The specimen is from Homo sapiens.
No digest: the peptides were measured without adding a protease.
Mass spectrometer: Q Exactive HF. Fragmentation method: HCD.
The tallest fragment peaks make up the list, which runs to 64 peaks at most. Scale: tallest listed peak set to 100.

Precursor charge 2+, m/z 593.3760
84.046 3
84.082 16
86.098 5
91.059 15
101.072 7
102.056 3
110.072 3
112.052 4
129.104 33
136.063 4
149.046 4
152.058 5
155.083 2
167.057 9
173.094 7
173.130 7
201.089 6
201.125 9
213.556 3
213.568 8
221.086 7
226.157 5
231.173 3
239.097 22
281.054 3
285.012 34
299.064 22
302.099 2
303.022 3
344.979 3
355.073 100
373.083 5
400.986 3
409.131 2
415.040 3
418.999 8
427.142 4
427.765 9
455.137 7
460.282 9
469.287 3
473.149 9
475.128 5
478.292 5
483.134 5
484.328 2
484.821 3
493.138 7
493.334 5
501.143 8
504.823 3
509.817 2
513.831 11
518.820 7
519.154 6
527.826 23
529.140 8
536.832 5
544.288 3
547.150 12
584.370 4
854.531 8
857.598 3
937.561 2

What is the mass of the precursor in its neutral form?
First m/z − 1.00728, then × 2: 1184.737 Da.

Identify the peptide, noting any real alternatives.
1. AEQKRLKTVL - secure

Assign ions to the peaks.
Imm-E-H2O at 84.046, Imm-K-NH3 at 84.082, Imm-L/I at 86.098, Imm-Q at 101.072, Imm-E at 102.056, a2 at 173.094, b2 at 201.089, y2 at 231.173, b7²⁺ at 427.765, b8-H2O²⁺ at 469.287, b8²⁺ at 478.292, y8-H2O²⁺ at 484.328, y8-NH3²⁺ at 484.821, y8²⁺ at 493.334, b9-H2O²⁺ at 518.820, b9²⁺ at 527.826, prec-H2O²⁺ at 584.370, b7 at 854.531, y7 at 857.598, b8-H2O at 937.561

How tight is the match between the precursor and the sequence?
Expected m/z 593.3693; deviation +11.2 ppm.